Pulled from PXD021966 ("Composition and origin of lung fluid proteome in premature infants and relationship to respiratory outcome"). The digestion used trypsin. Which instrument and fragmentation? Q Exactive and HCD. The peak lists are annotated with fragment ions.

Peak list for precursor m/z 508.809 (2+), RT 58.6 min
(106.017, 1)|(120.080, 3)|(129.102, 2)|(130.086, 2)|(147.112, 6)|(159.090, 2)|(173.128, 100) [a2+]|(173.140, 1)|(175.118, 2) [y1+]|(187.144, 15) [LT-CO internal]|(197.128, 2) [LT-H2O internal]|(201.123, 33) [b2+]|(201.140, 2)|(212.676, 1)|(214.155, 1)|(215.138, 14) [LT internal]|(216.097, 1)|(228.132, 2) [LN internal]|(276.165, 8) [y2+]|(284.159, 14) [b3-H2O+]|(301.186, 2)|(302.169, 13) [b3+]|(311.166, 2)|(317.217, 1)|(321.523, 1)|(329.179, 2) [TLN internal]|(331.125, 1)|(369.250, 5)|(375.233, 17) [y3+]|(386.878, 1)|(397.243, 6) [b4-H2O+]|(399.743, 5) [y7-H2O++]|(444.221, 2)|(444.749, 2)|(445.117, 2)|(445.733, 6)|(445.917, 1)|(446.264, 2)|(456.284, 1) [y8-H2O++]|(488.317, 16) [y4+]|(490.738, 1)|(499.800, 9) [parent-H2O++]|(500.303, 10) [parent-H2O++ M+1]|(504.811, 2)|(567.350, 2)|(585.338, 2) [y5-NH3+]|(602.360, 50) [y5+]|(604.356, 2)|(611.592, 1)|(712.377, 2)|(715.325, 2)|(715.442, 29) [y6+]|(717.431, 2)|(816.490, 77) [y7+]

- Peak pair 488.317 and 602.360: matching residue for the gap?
  The spacing comes out at 114.043. That corresponds to asparagine (N), residue mass 114.043.

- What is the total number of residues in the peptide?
  The peptide has 9 residues.

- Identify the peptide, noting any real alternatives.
  SLTLNLVTR
Probability correct: 99%
Could also be: none close

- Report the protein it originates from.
  Polymeric immunoglobulin receptor (PIGR, P01833), residues 528 to 536.

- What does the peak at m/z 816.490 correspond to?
  The ion y7+ gives the peak at m/z 816.490; it corresponds to the last 7 residues (TLNLVTR), charge 1+.

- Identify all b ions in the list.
  b2 and b3.